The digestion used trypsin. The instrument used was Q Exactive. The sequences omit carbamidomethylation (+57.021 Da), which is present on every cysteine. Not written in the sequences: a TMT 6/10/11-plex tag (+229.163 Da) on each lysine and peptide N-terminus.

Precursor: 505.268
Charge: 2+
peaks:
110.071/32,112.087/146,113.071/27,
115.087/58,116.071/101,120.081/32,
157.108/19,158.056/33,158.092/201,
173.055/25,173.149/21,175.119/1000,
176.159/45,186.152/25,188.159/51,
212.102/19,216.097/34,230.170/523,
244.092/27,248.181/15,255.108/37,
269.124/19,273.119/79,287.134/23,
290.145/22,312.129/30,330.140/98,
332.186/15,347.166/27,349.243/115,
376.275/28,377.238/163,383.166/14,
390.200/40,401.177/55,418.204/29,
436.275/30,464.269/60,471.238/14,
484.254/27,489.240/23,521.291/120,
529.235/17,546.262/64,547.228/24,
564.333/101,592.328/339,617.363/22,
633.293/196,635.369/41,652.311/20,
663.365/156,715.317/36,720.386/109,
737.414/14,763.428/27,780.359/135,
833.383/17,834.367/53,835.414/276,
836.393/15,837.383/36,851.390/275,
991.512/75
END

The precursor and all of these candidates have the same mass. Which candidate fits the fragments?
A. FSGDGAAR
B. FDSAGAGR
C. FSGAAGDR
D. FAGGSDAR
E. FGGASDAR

FSGAAGDR, candidate C.

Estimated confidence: 99%
Assigned peaks: 175.12 (y_1), 290.15 (y_2), 347.17 (y_3), 418.20 (y_4), 489.24 (y_5), 546.26 (y_6), 633.29 (y_7), 377.24 (b_1), 464.27 (b_2), 521.29 (b_3), 592.33 (b_4), 663.37 (b_5), 720.39 (b_6), 835.41 (b_7), 157.11 (y_1-H2O), 158.09 (y_1-NH3), 273.12 (y_2-NH3), 330.14 (y_3-NH3), 401.18 (y_4-NH3), 529.24 (y_6-NH3), 349.24 (a_1), 436.28 (a_2), 564.33 (a_4), 635.37 (a_5), 173.06 (int GD), 216.10 (int SGA), 244.09 (int AGD), 287.13 (int SGAA), 112.09 (immonium R-NH3), 120.08 (immonium F), 230.17 (cleaved tag)